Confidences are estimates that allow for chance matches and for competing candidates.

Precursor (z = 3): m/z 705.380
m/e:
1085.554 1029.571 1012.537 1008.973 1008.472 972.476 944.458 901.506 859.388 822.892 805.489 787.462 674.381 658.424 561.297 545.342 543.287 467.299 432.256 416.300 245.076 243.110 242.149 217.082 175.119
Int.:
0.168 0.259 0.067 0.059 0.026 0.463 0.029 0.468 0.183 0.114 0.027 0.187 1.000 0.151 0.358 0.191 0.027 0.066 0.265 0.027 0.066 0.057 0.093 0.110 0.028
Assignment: DEGGFKGPALLQNILESGLR - very strong, 99%
PTMs: none; Formula: C93H152N26O30; Calculated mass: 2113.1168 Da; From protein: Cell division protein ZipA (zipA, Q88F24); Residues: 167-186; Observed mass: 2113.118 Da; Residues the ladder does not order: D1-E2, G3-A9, S17-L19
Assigned peaks: {"y1": 175.119, "a2": 217.082, "internal LQ": 242.149, "internal QN": 243.110, "b2": 245.076, "y4": 432.256, "b11^2": 543.287, "y5": 561.297, "y6": 674.381, "y7": 787.462, "b9": 859.388, "y8": 901.506, "b10": 972.476, "y9-17": 1012.537, "y9": 1029.571, "b11": 1085.554}

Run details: The sample analysed here came from Pseudomonas putida KT2440. Experimental condition: strain: PaW85 (KT2440 isogenic); material: whole cells; genotype: rluA deletion; medium: M9 glucose + casamino acids; time: mid-log phase. Cleavage enzyme: trypsin. Mass spectrometer used: LTQ Orbitrap XL.